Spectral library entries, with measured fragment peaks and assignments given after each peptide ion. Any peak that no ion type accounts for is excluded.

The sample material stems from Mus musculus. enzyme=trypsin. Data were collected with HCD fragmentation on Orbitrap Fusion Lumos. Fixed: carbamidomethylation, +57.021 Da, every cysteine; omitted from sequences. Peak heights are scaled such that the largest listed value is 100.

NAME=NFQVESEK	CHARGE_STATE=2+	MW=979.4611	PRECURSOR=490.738
# Peak m/z	I (%)	ion
120.080	66	immonium F
129.102	30	y1-H2O+
130.086	11	y1-NH3+
147.112	28	y1+
200.139	7	internal-QV-CO
228.133	8	internal-QV
234.123	100	a2+
245.091	11	b2-NH3+
258.144	12	y2-H2O+
262.118	16	b2+
276.133	9	internal-FQ
351.175	5	y6-H2O++
363.187	42	y3+
390.177	14	b3+
424.710	7	y7-H2O++
474.218	30	y4-H2O+
591.298	71	y5+
701.346	23	y6-H2O+
702.333	66	y6-NH3+
719.357	57	y6+
848.420	7	y7-H2O+
866.429	9	y7+
END
Estimated confidence: 0.99

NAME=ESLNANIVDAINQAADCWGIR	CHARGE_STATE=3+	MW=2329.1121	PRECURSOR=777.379
# Peak m/z	I (%)	ion
175.118	26	y1+
199.071	14	b2-H2O+
200.139	10	internal-LN-CO
215.104	13	internal-VD
228.134	21	internal-LN
243.108	27	internal-NQ
345.223	27	y3+
497.235	15	b5-H2O+
531.306	26	y4+
691.333	47	y5+
724.367	34	b7-H2O+
725.349	19	b7-NH3+
742.375	17	b7+
806.363	53	y6+
877.396	100	y7+
948.437	93	y8+
1027.498	20	b10+
1190.543	25	y10+
END
Estimated confidence: 0.99

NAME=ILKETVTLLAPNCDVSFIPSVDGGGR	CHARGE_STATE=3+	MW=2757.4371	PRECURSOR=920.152
# Peak m/z	I (%)	ion
120.080	3	immonium F
199.180	2	a2+
212.101	5	internal-PN
215.139	2	internal-TL
227.175	2	b2+
328.224	2	internal-TLL
346.182	16	y4+
372.133	4	internal-PNC
372.685	11	y8++
461.209	5	y5+
487.161	19	internal-PNCD
560.275	3	y6+
586.229	9	internal-PNCDV
647.311	5	y7+
727.341	3	y8-NH3+
744.364	100	y8+
785.475	5	b7+
838.891	6	y16++
839.393	7	y16++ iso1
857.451	15	y9+
874.402	4	y17++
880.548	3	b8-H2O+
898.558	6	b8+
1004.512	11	y10+
1011.647	6	b9+
1064.678	3	b10-H2O+
1082.684	9	b10+
1091.547	22	y11+
1190.617	4	y12+
END
Estimated confidence: 0.99